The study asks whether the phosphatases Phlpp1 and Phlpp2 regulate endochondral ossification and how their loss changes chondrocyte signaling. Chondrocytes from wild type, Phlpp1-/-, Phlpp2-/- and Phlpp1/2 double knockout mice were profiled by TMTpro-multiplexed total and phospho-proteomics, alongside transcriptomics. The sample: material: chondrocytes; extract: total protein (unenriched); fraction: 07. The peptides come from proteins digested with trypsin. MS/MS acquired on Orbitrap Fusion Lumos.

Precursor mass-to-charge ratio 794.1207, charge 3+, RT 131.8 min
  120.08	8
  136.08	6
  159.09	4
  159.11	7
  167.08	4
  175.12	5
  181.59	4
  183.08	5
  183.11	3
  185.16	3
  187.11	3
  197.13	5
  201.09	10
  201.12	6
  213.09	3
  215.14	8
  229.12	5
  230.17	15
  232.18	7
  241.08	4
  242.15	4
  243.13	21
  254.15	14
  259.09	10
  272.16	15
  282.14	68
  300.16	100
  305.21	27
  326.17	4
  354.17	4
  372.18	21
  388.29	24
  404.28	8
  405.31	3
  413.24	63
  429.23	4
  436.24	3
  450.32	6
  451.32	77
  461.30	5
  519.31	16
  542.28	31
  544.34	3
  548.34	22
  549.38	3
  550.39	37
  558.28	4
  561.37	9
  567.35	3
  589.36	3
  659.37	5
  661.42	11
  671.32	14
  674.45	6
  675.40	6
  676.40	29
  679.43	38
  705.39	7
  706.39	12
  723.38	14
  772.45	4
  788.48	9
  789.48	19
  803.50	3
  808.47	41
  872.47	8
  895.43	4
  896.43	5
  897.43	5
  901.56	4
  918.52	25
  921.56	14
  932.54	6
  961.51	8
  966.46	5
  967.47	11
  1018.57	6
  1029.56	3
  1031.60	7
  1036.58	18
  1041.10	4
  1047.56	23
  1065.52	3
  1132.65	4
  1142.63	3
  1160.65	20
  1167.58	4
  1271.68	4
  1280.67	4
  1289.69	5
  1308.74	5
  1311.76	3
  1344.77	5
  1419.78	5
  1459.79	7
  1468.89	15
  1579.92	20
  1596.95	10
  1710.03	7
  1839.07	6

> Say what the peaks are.
159.11 (SV-CO internal) | 183.08 (b2-H2O) | 187.11 (SV internal) | 201.09 (b2) | 201.12 (DL-CO internal) | 215.14 (LE-CO internal) | 229.12 (DL internal) | 241.08 (EE-H2O internal) | 242.15 (LQ internal) | 243.13 (LE internal) | 259.09 (EE internal) | 272.16 (a3) | 282.14 (b3-H2O) | 300.16 (b3) | 305.21 (whole tag) | 354.17 (LEE-H2O internal) | 372.18 (LEE internal) | 413.24 (b4) | 429.23 (SVLE internal) | 451.32 (y1) | 542.28 (b5) | 548.34 (K(tmtpro)D internal) | 550.39 (y2) | 561.37 (QK(tmtpro) internal) | 661.42 (y3-H2O) | 671.32 (b6) | 674.45 (LQK(tmtpro) internal) | 676.40 (QK(tmtpro)D internal) | 679.43 (y3) | 789.48 (LQK(tmtpro)D internal) | 803.50 (ELQK(tmtpro) internal) | 808.47 (y4) | 921.56 (y5) | 1018.57 (y6-H2O) | 1036.58 (y6) | 1041.10 (y12++) | 1344.77 (b9) | 1459.79 (b10) | 1468.89 (y7) | 1579.92 (y8-NH3) | 1596.95 (y8) | 1710.03 (y9) | 1839.07 (y10)

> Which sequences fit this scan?
1) (ac)-ASVLEELQK(tmtpro)DLEEVK(tmtpro), 0.99

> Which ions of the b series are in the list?
b2, b3, b4, b5, b6, b9 and b10.

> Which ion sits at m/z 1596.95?
Ion y8 is the peak at m/z 1596.95: the last 8 residues (QKDLEEVK), charge 1+.

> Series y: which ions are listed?
y1, y2, y3, y4, y5, y6, y7, y8, y9, y10 and y12.